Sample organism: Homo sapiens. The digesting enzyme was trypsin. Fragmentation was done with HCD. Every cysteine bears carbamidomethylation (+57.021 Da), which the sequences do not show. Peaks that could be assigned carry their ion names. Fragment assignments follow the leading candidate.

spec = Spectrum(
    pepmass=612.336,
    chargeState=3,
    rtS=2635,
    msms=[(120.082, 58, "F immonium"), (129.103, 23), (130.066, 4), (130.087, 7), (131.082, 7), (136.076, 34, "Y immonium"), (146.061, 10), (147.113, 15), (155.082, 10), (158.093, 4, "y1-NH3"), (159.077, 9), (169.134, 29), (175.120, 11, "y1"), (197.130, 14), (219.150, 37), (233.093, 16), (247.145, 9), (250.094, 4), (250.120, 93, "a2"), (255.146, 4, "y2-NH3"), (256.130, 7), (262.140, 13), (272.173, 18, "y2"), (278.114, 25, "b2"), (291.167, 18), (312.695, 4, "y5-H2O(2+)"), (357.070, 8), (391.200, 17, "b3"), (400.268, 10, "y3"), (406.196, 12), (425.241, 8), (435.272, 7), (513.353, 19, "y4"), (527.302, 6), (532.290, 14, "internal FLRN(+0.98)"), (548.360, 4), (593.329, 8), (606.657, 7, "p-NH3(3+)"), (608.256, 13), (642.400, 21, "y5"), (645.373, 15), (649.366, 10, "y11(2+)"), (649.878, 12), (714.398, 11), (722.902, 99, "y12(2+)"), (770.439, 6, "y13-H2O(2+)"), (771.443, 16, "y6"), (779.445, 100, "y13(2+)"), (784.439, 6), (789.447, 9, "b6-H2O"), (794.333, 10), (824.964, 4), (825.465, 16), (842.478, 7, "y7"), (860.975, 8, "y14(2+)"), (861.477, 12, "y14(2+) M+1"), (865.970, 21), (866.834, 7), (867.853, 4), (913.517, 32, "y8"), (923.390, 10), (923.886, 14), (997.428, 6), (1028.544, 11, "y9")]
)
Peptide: NYIFLRN(+0.98)AAEELKPR
Conf.: confident, 99%
Modifications: deamidation on N7 | Chemical formula: C83H131N23O24 | Calculated mass: 1833.9737 Da | Share of listed intensity explained: 60% | Bonds covered: 13 of 14 | Observed mass: 1833.986 Da | Order taken from the database: L5-R6